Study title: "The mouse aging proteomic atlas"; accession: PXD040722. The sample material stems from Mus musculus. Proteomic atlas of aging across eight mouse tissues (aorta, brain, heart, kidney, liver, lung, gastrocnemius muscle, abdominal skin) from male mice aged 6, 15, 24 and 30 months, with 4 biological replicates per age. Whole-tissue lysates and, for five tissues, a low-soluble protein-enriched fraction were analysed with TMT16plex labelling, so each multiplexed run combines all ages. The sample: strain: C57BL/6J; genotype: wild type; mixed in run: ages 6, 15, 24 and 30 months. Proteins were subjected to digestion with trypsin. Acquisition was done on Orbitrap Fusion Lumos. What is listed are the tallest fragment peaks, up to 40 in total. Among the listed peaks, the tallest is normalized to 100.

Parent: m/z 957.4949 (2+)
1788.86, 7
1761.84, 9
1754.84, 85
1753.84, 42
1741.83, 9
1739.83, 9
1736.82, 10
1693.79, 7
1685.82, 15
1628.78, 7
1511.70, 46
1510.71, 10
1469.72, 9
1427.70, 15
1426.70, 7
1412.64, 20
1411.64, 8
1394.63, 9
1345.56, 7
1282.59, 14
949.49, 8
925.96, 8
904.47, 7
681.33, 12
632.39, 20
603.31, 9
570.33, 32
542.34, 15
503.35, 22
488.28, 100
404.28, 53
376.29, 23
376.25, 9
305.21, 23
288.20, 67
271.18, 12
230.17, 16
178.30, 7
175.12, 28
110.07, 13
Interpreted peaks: 175.12 (y1) | 288.20 (y2) | 488.28 (y4) | 603.31 (y5) | 904.47 (y8) | 1282.59 (y11) | 1411.64 (y12) | 1510.71 (y13) | 404.28 (b1) | 503.35 (b2) | 632.39 (b3) | 1426.70 (b10) | 271.18 (y2-NH3) | 376.29 (a1) | 305.21 (whole tag)
Match: [TMTpro]-VVESM[Dioxidation]QSTLDAEIR 85%
Elemental formula: C73[13C]7H137N19[15N]2O30S
Monoisotopic mass: 1912.9736 Da
Error: +0.8 ppm
Explained intensity: 48%
Bond coverage: 8 of 13
Measured neutral mass: 1912.975 Da
Order taken from the database: S4-Q6, S7-L9, A11-E12